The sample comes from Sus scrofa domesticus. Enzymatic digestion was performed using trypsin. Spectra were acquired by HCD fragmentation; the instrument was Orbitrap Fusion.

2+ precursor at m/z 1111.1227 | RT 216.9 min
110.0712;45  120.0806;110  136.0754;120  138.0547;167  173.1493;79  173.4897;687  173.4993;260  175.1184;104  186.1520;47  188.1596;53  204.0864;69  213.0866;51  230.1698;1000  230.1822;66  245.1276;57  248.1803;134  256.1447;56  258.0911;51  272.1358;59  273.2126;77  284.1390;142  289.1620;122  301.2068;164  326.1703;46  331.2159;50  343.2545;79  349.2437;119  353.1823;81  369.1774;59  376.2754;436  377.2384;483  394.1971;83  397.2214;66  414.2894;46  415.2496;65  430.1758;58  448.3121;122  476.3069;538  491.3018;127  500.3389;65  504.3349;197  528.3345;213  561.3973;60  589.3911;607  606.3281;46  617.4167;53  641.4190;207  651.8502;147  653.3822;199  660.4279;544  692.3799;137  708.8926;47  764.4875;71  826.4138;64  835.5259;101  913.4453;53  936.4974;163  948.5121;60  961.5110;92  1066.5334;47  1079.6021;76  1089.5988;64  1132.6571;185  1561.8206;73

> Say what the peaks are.
376.2754 [y1 +K[+229.1629]] | 504.3349 [y2 +Q] | 617.4167 [y3 +I] | 764.4875 [y4 +F] | 835.5259 [y5 +A] | 1132.6571 [y8 +PAE] | 1561.8206 [y12] | 377.2384 [b1 +[+229.1629]-F] | 476.3069 [b2 +V] | 589.3911 [b3 +L] | 660.4279 [b4 +A] | 1089.5988 [b8] | 349.2437 [a1] | 448.3121 [a2] | 561.3973 [a3] | 369.1774 [PAEA internal] | 430.1758 [PC[+57.0215]AT internal] | 120.0806 [F immonium] | 230.1698 [intact tag]

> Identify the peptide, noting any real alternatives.
- [+229.1629]-FVLAPC[+57.0215]ATPAEAFIQK[+229.1629] (99%)

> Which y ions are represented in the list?
y1, y2, y3, y4, y5, y8 and y12.